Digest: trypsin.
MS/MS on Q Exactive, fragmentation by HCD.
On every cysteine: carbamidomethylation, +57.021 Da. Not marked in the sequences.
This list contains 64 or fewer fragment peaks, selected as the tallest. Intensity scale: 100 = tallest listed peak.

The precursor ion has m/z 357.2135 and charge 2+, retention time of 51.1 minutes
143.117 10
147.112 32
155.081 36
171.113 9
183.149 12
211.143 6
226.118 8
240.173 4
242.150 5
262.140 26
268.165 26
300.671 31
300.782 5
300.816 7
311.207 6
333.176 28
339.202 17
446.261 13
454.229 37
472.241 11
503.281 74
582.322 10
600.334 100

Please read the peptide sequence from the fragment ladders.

With a charge of 2+, the precursor at m/z 357.2135 amounts to 712.412 Da as a neutral molecule.

The y ladder begins at 19.018 (water plus a proton) and is read from the C-terminus:
y1 147.112: +128.094 = K
y2 262.140: +115.028 = D
y3 333.176: +71.036 = A
y4 446.261: +113.085 = L/I
y5 503.281: +57.020 = G
y6 600.334: +97.053 = P
MH+ minus the last y ion: 113.09 = L/I

The b ions, taken from the N-terminus, build up from a proton (1.007):
b2 211.143: +210.136 = a mass that would fit L/I + P
b3 268.165: +57.022 = G

The match is the peptide IPGLADK. Its calculated mass is 712.412 Da. The ladders do not distinguish L from I.

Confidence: 0.99
Peak labels: y1 147.112, y2 262.140, y3 333.176, y4 446.261, y5 503.281, y6 600.334, y6^2 300.671, b2 211.143, b3 268.165, y6-18 582.322, a2 183.149, a3 240.173, internal GL-28 143.117, internal PG 155.081, internal GL 171.113, internal GLA 242.150, internal PGLA 339.202, internal PGLAD 454.229